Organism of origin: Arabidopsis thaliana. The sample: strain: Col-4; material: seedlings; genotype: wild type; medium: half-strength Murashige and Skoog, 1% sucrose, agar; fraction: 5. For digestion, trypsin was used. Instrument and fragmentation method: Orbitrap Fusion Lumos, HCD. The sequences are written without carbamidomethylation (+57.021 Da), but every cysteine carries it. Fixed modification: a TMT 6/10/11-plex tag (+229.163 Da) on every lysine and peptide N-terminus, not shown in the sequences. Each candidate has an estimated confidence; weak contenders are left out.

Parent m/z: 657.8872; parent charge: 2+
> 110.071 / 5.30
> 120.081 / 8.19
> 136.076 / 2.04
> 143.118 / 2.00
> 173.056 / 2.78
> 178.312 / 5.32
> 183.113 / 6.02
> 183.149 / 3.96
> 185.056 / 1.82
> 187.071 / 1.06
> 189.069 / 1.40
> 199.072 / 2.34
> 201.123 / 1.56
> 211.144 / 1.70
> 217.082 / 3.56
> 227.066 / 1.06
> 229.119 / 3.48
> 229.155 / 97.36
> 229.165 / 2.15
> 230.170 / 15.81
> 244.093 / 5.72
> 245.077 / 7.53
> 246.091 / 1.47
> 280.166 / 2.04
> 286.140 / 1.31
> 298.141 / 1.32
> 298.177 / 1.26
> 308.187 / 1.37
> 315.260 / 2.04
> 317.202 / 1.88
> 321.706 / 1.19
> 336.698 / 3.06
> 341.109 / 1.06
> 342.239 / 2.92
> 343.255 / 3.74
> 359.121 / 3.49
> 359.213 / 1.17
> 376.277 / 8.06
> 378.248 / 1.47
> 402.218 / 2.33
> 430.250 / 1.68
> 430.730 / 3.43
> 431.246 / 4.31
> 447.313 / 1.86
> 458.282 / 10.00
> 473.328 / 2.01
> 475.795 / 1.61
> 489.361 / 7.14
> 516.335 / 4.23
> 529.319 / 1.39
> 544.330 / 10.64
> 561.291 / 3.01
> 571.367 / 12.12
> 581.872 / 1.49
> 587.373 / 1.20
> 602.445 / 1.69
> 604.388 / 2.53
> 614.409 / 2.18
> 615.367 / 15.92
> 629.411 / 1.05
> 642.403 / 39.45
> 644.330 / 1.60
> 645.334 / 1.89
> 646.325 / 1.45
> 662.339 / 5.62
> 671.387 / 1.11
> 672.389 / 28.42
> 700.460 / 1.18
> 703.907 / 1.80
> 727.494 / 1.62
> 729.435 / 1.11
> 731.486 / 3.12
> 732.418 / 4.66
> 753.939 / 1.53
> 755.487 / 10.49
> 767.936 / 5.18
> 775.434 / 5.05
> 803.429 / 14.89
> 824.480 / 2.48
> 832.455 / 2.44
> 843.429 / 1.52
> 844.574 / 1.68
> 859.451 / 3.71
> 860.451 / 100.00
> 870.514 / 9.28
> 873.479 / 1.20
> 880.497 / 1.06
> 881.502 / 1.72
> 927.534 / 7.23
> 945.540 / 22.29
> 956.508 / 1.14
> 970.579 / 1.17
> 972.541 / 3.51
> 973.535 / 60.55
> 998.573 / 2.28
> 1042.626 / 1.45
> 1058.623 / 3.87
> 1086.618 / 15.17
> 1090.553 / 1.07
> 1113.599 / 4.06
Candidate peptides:
* SNLAGMGIIPL, 0.99
Formula: C56[13C]4H104N13[15N]O16S | Explained intensity: 60% | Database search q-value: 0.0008 | Precursor neutral mass: 1313.760 Da | Order not fixed by the main ion series: P10-L11
Fragment matches: {"229.155": "y2 +PL", "342.239": "y3 +I", "998.573": "y10", "317.202": "b1 +S", "431.246": "b2 +N", "544.330": "b3 +L", "615.367": "b4 +A", "672.389": "b5 +G", "803.429": "b6 +M", "860.451": "b7 +G", "973.535": "b8 +I", "1086.618": "b9 +I", "211.144": "y2-H2O", "843.429": "b7-NH3", "956.508": "b8-NH3", "516.335": "a3", "587.373": "a4", "775.434": "a6", "832.455": "a7", "945.540": "a8", "1058.623": "a9", "189.069": "int. GM", "246.091": "int. GMG", "230.170": "intact tag"}